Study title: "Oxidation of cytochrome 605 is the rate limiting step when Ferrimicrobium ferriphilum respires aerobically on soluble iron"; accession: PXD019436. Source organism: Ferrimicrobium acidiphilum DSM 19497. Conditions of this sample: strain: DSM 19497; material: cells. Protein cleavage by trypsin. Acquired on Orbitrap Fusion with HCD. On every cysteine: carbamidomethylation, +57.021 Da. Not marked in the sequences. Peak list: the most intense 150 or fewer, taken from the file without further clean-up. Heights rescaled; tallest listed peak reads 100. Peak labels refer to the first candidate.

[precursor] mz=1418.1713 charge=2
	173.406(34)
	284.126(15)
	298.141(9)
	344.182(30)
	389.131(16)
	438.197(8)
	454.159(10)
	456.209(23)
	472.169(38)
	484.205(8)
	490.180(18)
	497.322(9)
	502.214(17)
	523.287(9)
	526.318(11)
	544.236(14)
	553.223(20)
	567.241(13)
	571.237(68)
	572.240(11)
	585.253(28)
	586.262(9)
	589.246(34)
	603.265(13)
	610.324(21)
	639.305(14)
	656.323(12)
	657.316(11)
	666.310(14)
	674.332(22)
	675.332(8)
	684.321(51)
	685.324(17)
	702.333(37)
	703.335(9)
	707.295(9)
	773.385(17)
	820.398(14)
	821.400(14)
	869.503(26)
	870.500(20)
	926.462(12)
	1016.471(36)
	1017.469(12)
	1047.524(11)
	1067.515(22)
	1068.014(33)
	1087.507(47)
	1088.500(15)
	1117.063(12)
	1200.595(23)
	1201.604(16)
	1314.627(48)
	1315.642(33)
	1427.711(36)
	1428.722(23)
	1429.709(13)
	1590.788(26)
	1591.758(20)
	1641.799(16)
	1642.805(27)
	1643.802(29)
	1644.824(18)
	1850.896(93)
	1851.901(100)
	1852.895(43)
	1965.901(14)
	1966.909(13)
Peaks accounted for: y15 iso1 1851.90, y15 1850.90, b7-H2O 684.32, y11 1314.63, y9 1087.51, y15 iso2 1852.90, b7 702.33, y8 1016.47, y12 1427.71, y18++ iso1 1068.01, b6-H2O 585.25, y13 1590.79, y12 iso1 1428.72, y10 1200.60, y18++ 1067.52, y5 610.32, b7-H2O iso1 685.32, b5 502.21, y6 773.39, DGTD internal 389.13, y10 iso1 1201.60, PAD internal 284.13, y9 iso1 1088.50, y16 1965.90, b6 603.27, y16 iso1 1966.91, y8 iso1 1017.47, y19++ 1117.06, b7 iso1 703.34, y4 523.29, b5-H2O 484.21
Plausible peptides:
* IDGTDTVPADPYYLNLANEYSYNVK, 0.99
Modified residues: none; Molecular formula: C128H187N29O44; Calculated monoisotopic mass: 2834.3287 Da; Explained intensity: 55%; Bond coverage: 14 of 24; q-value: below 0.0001; Neutral mass: 2834.328 Da; Specificity: one end was not made by the enzyme